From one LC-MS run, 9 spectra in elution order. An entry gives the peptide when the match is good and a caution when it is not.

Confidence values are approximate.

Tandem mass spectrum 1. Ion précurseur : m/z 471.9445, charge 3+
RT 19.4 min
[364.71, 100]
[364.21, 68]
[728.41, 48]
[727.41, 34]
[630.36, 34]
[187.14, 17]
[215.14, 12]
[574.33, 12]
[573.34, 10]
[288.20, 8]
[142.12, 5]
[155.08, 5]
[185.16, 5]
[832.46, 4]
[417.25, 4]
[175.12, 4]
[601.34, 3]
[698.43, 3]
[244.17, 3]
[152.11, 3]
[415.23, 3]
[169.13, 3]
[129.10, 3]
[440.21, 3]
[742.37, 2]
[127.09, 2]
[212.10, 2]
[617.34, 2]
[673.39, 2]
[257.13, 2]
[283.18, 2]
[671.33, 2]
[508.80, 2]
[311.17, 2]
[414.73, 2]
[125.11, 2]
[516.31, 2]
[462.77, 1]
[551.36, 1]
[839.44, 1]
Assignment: VINAAISKLNSAGR [fairly confident, 90%]
PTMs: none; Backbone bonds with an ion: 5 of 13; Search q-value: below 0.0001; Precursor neutral mass: 1412.812 Da; Order not shown by the fragments: V1-I2, N3-A4, A5-I6, S7-K8, L9-G13
Annotated peaks: y1 at 175.12, y6 at 617.34, y8 at 832.46, y10++ at 508.80, y12++ at 601.34, y7-NH3 at 728.41, y7-NH3++ at 364.71, a2 at 185.16, int. NAA at 257.13
Further peaks fit a co-eluting peptide: LTPGGVELR (2+), giving b2 at 215.14, y2 at 288.20, y3 at 417.25, y4 at 516.31, y5 at 573.34, y6 at 630.36, y7 at 727.41

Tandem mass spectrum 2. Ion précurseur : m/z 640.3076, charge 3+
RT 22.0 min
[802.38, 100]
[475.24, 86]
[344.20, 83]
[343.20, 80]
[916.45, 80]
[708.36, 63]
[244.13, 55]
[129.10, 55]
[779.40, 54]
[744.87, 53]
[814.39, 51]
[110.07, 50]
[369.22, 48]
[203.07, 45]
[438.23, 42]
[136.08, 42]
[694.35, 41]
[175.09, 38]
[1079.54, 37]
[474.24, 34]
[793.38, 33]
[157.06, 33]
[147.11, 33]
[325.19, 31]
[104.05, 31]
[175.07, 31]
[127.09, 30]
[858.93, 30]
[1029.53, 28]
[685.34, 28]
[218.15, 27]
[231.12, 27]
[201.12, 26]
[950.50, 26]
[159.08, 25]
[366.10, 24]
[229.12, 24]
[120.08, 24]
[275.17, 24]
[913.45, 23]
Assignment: SDIDTSEAAIHAPETYAK [confident, 99%]
PTMs: none; Backbone bonds with an ion: 10 of 17; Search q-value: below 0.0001; Precursor neutral mass: 1917.901 Da; Order not shown by the fragments: S1-D2, S6-A9, P13-Y16
Annotated peaks: y1 at 147.11, y2 at 218.15, y6 at 708.36, y7 at 779.40, y8 at 916.45, y9 at 1029.53, y13++ at 694.35, y14++ at 744.87, y15++ at 802.38, y16++ at 858.93, b2 at 203.07, y1-H2O at 129.10, y2-NH3 at 201.12, y13-H2O++ at 685.34, y15-H2O++ at 793.38, a2 at 175.07, int. DI at 229.12, Imm-H at 110.07, Imm-Y at 136.08

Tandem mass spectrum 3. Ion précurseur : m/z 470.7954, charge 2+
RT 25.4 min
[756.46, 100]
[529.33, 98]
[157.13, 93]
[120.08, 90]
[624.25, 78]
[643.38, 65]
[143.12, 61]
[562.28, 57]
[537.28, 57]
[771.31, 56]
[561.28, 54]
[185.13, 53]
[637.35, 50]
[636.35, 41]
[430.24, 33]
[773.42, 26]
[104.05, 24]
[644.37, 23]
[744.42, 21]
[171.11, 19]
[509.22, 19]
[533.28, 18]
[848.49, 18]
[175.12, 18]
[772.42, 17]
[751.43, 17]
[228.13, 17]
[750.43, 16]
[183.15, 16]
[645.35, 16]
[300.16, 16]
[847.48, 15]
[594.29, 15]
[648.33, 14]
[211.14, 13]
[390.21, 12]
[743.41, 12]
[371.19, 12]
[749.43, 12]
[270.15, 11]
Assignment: ALLNPATLK [fairly confident, 90%]
PTMs: none; Backbone bonds with an ion: 3 of 8; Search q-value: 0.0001; Precursor neutral mass: 939.576 Da; Order not shown by the fragments: A1-L2, P5-K9
Annotated peaks: y5 at 529.33, y6 at 643.38, y7 at 756.46, b2 at 185.13, a2 at 157.13, int. PAT at 270.15

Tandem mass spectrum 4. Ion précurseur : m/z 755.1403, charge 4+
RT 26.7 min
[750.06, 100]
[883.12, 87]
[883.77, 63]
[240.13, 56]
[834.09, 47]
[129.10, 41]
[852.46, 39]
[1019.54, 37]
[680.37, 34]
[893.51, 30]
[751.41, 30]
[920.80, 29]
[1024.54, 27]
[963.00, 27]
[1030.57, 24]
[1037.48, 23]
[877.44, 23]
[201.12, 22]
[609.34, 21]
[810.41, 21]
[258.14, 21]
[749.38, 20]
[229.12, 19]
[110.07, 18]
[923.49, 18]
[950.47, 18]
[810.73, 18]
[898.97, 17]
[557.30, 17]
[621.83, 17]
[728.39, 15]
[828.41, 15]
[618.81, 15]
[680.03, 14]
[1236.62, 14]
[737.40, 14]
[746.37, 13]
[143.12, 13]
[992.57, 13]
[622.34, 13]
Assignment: ASVIFAEDTSRLNGTPDNHVLAVKYGDK [fairly confident, 90%]
PTMs: none; Backbone bonds with an ion: 8 of 27; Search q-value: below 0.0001; Precursor neutral mass: 3016.532 Da; Order not shown by the fragments: A1-V3, E7-T15, P16-D17, N18-H19, L21-K28
Annotated peaks: y8 at 893.51, y9 at 992.57, y11++ at 622.34, y13++ at 728.39, y22+++ at 810.41, y23+++ at 834.09, y24+++ at 883.12, y25+++ at 920.80, b3 at 258.14, y1-H2O at 129.10, b3-H2O at 240.13, Imm-H at 110.07
Further peaks fit a co-eluting peptide: EVIQFREKPDTATAAAYLSR (3+), giving b2 at 229.12, y5 at 609.34, y6 at 680.37, y7 at 751.41, y8 at 852.46, y9 at 923.49, y10 at 1024.54, b8 at 1030.57, y12 at 1236.62

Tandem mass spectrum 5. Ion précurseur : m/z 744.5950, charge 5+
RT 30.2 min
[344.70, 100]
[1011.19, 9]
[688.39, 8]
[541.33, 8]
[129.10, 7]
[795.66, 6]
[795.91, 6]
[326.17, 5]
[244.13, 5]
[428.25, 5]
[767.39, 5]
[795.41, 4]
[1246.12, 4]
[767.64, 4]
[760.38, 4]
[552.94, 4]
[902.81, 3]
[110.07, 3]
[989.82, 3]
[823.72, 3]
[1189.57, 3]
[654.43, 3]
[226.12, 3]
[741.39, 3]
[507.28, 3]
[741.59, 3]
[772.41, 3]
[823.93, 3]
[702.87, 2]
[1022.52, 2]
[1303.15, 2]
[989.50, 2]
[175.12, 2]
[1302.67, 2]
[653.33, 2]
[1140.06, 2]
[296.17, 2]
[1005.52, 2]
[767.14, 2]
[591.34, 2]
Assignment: LADKIIVELNAAHSKSAMGLHDVYEPLDPPYRR [fairly confident, 90%]
PTMs: none; Backbone bonds with an ion: 12 of 32; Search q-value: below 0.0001; Precursor neutral mass: 3717.939 Da; Order not shown by the fragments: L1-K4, E8-L20, Y24-E25, P26-D28, P30-R32
Annotated peaks: y1 at 175.12, y4 at 591.34, y4++ at 296.17, y5 at 688.39, y5++ at 344.70, y8++ at 507.28, y10++ at 653.33, y11++ at 702.87, y12++ at 760.38, y13+++ at 552.94, y26+++ at 989.50, y27+++ at 1022.52, b4 at 428.25, b5 at 541.33, b6 at 654.43, b22+++ at 772.41, b25+++ at 902.81, b28+++ at 1011.19, int. DK at 244.13, int. PLD at 326.17, Imm-H at 110.07

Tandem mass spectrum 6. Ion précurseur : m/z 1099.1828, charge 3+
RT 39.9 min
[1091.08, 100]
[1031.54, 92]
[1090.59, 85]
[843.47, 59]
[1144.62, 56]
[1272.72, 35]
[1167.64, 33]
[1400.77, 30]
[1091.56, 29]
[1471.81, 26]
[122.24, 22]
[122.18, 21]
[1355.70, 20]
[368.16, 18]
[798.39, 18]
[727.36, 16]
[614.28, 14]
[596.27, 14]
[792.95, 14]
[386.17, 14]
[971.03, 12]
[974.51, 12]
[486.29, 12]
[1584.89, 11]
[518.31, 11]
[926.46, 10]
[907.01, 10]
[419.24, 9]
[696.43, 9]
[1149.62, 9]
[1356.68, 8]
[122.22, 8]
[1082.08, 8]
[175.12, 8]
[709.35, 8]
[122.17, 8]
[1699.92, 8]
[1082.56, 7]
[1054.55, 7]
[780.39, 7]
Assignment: AAFANGHWYGSDPGCYLTEEEISTPLPEIK [tentative, 60%]; or other [tentative, 40%]
Precursor neutral mass: 3294.527 Da
Annotated peaks: y4 at 486.29, y6 at 696.43
Further peaks fit a co-eluting peptide: EQQLDLAQKIGMPVEVIMR (2+), giving y1 at 175.12, b3 at 386.17, y3 at 419.24, y4 at 518.31, b5 at 614.28, b6 at 727.36, y7 at 843.47, b8 at 926.46, y8 at 974.51, y9 at 1031.54, b9 at 1054.55, y10 at 1144.62, b10 at 1167.64, y11 at 1272.72, b12 at 1355.70, y12 at 1400.77, y13 at 1471.81, y14 at 1584.89, y15 at 1699.92

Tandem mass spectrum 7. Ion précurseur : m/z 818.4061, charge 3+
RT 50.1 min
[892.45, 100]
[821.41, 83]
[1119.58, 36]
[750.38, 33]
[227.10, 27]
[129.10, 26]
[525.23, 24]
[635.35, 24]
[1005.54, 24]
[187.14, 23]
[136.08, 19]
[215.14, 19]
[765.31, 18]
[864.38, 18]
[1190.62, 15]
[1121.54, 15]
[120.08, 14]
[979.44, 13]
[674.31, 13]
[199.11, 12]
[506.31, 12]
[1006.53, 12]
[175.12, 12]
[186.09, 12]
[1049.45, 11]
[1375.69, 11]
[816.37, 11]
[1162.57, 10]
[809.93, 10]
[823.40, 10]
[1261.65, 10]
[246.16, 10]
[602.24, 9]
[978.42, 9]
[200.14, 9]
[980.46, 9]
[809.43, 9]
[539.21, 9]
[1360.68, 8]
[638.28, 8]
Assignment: ITPEPDYYVNAANLAADEFLAR [confident, 99%]
PTMs: none; Backbone bonds with an ion: 15 of 21; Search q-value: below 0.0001; Precursor neutral mass: 2452.196 Da; Order not shown by the fragments: I1-T2, P3-Y7, F19-L20
Annotated peaks: y1 at 175.12, y2 at 246.16, y4 at 506.31, y5 at 635.35, y6 at 750.38, y7 at 821.41, y8 at 892.45, y9 at 1005.54, y10 at 1119.58, y11 at 1190.62, y12 at 1261.65, y13 at 1375.69, b2 at 215.14, b7 at 816.37, b8 at 979.44, a2 at 187.14, int. NA at 186.09, int. TP at 199.11, int. PE at 227.10, int. PDYY at 539.21, int. PEPDY at 602.24, int. PDYYV at 638.28, int. PEPDYY at 765.31, Imm-F at 120.08, Imm-Y at 136.08

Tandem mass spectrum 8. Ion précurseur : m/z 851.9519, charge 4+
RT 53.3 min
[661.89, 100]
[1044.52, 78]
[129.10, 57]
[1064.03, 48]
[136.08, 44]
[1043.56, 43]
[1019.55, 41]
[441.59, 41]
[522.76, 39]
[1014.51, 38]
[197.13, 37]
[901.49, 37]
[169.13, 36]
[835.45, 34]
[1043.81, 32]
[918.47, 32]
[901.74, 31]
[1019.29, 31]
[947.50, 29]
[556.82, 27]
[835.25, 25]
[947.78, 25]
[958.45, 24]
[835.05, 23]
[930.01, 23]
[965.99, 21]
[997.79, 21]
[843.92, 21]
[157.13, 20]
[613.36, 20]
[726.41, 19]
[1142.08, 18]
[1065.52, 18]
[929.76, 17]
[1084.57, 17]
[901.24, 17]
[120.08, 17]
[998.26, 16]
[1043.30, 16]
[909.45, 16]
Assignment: ALTEAGIAIENKNFFDTLLLSVPGQADAMVQK [tentative, 60%]; or other [tentative, 40%]
Precursor neutral mass: 3403.778 Da
Annotated peaks: y10 at 1044.52, y10++ at 522.76, b17++ at 918.47, y1-H2O at 129.10, b17-H2O++ at 909.45, b18-H2O++ at 965.99, a2 at 157.13, Imm-F at 120.08

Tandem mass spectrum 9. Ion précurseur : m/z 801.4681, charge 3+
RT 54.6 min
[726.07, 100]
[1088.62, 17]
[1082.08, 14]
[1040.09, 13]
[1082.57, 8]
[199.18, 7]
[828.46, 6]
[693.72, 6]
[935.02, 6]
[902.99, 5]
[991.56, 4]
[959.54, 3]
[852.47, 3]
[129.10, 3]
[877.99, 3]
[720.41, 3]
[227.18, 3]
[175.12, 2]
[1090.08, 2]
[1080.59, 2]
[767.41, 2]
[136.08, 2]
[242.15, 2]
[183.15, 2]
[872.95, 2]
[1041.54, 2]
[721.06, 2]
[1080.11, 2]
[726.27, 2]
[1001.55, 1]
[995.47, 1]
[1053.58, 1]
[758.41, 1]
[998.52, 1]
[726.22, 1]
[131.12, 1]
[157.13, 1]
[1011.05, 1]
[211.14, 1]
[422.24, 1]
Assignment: LLPPLNVSEEEIQQALAIIRR [fairly confident, 90%]
PTMs: none; Backbone bonds with an ion: 7 of 20; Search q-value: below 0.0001; Precursor neutral mass: 2401.382 Da; Order not shown by the fragments: S8-R20
Annotated peaks: y1 at 175.12, y14++ at 828.46, y15++ at 877.99, y16++ at 935.02, y17++ at 991.56, y18++ at 1040.09, y18+++ at 693.72, y19++ at 1088.62, y19+++ at 726.07, b2 at 227.18, a2 at 199.18, int. PPLN at 422.24

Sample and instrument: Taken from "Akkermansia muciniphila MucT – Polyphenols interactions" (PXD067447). The sample was obtained from Akkermansia muciniphila ATCC BAA-835. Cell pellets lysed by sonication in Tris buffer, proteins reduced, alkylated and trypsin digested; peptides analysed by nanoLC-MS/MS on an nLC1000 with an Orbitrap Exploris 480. Experimental condition: strain: MucT (ATCC BAA-835); material: cells; medium: basal medium; treatment: vehicle control; time: 21 h. The enzyme used for digestion was trypsin. Peptides were fragmented with HCD and the spectra were recorded on Orbitrap Exploris 480.